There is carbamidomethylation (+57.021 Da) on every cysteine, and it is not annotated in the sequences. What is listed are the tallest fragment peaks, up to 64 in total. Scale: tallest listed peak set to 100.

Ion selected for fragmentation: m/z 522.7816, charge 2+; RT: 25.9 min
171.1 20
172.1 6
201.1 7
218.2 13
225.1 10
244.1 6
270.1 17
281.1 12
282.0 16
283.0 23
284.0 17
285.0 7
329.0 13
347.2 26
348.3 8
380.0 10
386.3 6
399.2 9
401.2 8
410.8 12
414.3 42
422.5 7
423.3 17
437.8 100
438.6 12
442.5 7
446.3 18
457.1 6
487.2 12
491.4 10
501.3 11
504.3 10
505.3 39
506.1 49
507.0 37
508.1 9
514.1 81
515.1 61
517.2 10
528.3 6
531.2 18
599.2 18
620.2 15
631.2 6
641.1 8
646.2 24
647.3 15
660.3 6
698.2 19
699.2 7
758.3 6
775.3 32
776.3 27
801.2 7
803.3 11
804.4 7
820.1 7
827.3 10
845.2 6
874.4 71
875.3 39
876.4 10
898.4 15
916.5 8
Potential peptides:
1) AVVEEAVEAK (prob. 99%)
Formula: C45H77N11O17; Monoisotopic mass: 1043.5499 Da; Error: -1.2 ppm; Cleavages seen: 8 of 9
Explained peaks: b2 at 171.1 | y2-NH3 at 201.1 | y2 at 218.2 | b3 at 270.1 | y3 at 347.2 | b4 at 399.2 | y8^2+ at 437.8 | y4 at 446.3 | p-H2O^2+ at 514.1 | y5 at 517.2 | b5 at 528.3 | b6 at 599.2 | y6 at 646.2 | b7 at 698.2 | b7 13C at 699.2 | y7-NH3 at 758.3 | y7 at 775.3 | b8 at 827.3 | y8 at 874.4 | y8 13C at 875.3 | b9 at 898.4

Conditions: For digestion, trypsin was used. Fragmentation used: CID. Expect fragment mass errors of up to 0.5 m/z.